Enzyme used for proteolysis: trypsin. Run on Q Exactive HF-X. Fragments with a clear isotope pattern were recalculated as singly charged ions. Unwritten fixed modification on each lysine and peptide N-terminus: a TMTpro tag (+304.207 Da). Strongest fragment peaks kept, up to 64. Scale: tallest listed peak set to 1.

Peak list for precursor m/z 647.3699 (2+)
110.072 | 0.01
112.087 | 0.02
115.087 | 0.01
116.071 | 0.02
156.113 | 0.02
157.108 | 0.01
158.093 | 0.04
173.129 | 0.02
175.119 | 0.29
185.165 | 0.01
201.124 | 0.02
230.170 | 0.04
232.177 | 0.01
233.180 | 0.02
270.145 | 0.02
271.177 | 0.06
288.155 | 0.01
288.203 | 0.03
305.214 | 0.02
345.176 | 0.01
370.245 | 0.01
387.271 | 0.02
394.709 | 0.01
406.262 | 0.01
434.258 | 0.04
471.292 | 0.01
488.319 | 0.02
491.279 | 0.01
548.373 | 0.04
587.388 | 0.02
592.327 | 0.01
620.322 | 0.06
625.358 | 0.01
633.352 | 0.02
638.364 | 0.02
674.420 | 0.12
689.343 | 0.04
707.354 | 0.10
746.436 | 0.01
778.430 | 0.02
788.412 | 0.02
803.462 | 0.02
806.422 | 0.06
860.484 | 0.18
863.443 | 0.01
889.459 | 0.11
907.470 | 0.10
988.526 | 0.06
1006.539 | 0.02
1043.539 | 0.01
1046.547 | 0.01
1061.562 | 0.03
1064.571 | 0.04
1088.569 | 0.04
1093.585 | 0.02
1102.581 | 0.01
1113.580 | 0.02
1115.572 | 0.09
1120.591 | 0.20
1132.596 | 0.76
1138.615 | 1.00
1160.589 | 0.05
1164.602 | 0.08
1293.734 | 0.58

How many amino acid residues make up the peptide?
It contains 9 residues.

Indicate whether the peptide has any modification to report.
Nope.

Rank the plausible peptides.
EGESVTVLR
Est. probability: 0.99

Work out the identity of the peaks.
112.09 = R-NH3 immonium | 157.11 = y1-H2O+ | 158.09 = y1-NH3+ | 175.12 = y1+ | 270.15 = int. SVT-H2O | 271.18 = y2-NH3+ | 288.16 = int. SVT | 288.20 = y2+ | 305.21 = whole tag | 370.25 = y3-NH3+ | 387.27 = y3+ | 406.26 = a1+ | 434.26 = b1+ | 471.29 = y4-NH3+ | 488.32 = y4+ | 491.28 = b2+ | 587.39 = y5+ | 592.33 = a3+ | 620.32 = b3+ | 638.36 = precursor-H2O++ | 674.42 = y6+ | 689.34 = b4-H2O+ | 707.35 = b4+ | 778.43 = a5+ | 788.41 = b5-H2O+ | 803.46 = y7+ | 806.42 = b5+ | 860.48 = y8+ | 889.46 = b6-H2O+ | 907.47 = b6+ | 988.53 = b7-H2O+ | 1006.54 = b7+ | 1293.73 = precursor+